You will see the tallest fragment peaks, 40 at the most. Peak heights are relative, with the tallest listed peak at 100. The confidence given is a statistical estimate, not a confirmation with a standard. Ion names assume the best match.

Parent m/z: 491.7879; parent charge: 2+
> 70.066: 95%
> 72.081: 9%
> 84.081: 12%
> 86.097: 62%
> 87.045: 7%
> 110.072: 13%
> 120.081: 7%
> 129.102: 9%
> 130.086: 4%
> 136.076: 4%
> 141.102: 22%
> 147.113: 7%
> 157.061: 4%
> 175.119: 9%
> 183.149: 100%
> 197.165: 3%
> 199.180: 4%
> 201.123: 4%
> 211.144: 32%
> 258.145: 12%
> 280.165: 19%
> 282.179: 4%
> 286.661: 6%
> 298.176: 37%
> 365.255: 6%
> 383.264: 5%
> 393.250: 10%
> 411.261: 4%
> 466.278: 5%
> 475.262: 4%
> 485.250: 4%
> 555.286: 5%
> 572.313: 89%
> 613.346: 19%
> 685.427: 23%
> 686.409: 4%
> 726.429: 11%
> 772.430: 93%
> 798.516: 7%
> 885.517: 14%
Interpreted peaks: imm. P at 70.07 | imm. L/I at 86.10 | y1 at 175.12 | a2 at 183.15 | internal IS at 201.12 | b2 at 211.14 | b3-H2O at 280.17 | internal LPA at 282.18 | y6^2 at 286.66 | b3 at 298.18 | a4 at 383.26 | b4-H2O at 393.25 | b4 at 411.26 | y5 at 475.26 | y6-NH3 at 555.29 | y6 at 572.31 | y8 at 772.43 | y9 at 885.52
What it could be: {"PISLPAAASR": "99%"}
PTMs: none
Calculated mass: 981.5607 Da
Precursor mass error: +0.5 ppm
Intensity explained: 75%
Cleavages seen: 6 of 9
Protein's organism: Homo sapiens
Neutral mass: 981.561 Da

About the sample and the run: Sample from Homo sapiens. Peptides were fragmented with HCD.